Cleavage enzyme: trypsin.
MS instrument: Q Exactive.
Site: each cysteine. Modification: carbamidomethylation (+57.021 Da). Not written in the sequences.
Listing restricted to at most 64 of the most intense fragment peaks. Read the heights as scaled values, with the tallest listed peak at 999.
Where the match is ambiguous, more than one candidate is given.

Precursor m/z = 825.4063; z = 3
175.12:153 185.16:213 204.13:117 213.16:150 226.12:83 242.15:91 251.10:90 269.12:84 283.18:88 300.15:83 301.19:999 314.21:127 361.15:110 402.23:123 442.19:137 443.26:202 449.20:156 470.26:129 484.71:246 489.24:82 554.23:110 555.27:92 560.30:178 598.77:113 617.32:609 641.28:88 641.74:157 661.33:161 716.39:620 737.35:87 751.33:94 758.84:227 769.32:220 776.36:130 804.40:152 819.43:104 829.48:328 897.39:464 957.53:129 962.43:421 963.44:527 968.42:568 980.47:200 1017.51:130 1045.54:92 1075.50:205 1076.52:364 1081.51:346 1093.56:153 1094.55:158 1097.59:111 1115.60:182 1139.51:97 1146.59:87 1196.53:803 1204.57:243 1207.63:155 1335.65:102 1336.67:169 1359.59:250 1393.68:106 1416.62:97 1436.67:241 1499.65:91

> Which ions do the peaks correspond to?
301.19 [y3+], 1196.53 [b11+], 716.39 [y8+], 617.32 [y7+], 968.42 [b9+], 897.39 [b8+], 1081.51 [b10+], 829.48 [y9+], 1359.59 [b12+], 484.71 [b9++], 769.32 [b7+], 1115.60 [y12+], 560.30 [y6+], 449.20 [b8++], 957.53 [y10+], 470.26 [y10-H2O++], 402.23 [y4+], 204.13 [y2+], 598.77 [b11++], 1097.59 [y12-H2O+], 554.23 [b5+], 1393.68 [y14+], 1416.62 [b13+], 751.33 [b7-H2O+], 242.15 [int. QL], 1499.65 [b14-H2O+], 283.18 [y3-H2O+], 641.28 [b6+], 300.15 [int. ALD]

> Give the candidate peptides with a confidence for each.
(pyro)-QGTFHSQQALDYGTQLVGGTTPGK
Assignment confidence: 99%
Likely co-fragmented peptide: LVTMQIWDTAGQER [z=2] - 175.12 [y1+], 213.16 [b2+], 314.21 [b3+], 661.33 [y6+], 776.36 [y7+], 962.43 [y8+]